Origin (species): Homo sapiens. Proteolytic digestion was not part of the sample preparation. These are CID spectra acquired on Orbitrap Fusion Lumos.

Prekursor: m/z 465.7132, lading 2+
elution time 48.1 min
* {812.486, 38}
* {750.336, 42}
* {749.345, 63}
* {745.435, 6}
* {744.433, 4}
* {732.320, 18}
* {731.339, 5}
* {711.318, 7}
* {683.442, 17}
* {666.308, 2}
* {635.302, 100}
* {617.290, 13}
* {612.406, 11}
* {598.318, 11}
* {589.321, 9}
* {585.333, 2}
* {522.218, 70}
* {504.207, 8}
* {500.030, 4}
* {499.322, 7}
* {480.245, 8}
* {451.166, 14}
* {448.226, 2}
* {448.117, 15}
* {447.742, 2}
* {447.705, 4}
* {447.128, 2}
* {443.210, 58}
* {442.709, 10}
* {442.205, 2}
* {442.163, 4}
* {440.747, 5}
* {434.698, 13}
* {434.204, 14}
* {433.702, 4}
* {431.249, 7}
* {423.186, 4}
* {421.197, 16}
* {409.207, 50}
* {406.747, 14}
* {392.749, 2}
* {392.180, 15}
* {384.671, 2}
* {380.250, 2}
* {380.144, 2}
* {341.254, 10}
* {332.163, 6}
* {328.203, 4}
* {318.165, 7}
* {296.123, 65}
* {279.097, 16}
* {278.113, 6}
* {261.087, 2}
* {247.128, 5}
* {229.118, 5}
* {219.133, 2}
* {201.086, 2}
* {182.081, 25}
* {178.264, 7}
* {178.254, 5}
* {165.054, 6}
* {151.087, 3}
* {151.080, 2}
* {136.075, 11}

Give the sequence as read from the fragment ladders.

The 2+ precursor ion, m/z 465.7132, has neutral mass 929.412 Da.

Stepping through the y ions from the C-terminus, beginning from water plus a proton (19.018):
y1 182.081: +163.063 = Y
y2 296.123: +114.042 = N
y3 409.207: +113.084 = L/I
y4 480.245: +71.038 = A
y(n) 666.308: +186.063 = possibly W, or A + D, or E + G (order not shown)
Step from the last y ion to MH+: 264.11 = possibly T + Y (order not shown)

b series | from N-terminus | start H+ (1.007):
b(n) 380.144: +379.137 = a gap (residues unknown)
b(n) 522.218: +142.074 = tentatively A + A
b(n) 635.302: +113.084 = L/I
b(n) 749.345: +114.043 = N
Whole peptide (MH+, less water) minus the last b ion: 163.06 = Y

Across the two ladders, b 380.144 to the complement of y 666.308: 115.03 = D
Across the two ladders, b 380.144 to the complement of y 480.245: 71.04 = A

That gives [264.11 Da]DAALNY; these steps do not settle the rest. Any L could be I.

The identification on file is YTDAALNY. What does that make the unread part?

The gap of 264.11 is YT, calculated 264.111.
The whole peptide comes to 929.413 Da, against 929.412 measured.

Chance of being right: 98%
Fragment annotation: 136.075 imm Y, 182.081 y1, 278.113 y2-H2O, 279.097 y2-NH3, 296.123 y2, 380.144 b3, 392.180 y3-NH3, 409.207 y3, 480.245 y4, 504.207 b5-H2O, 522.218 b5, 617.290 b6-H2O, 635.302 b6, 666.308 y6, 731.339 b7-H2O, 732.320 b7-NH3, 749.345 b7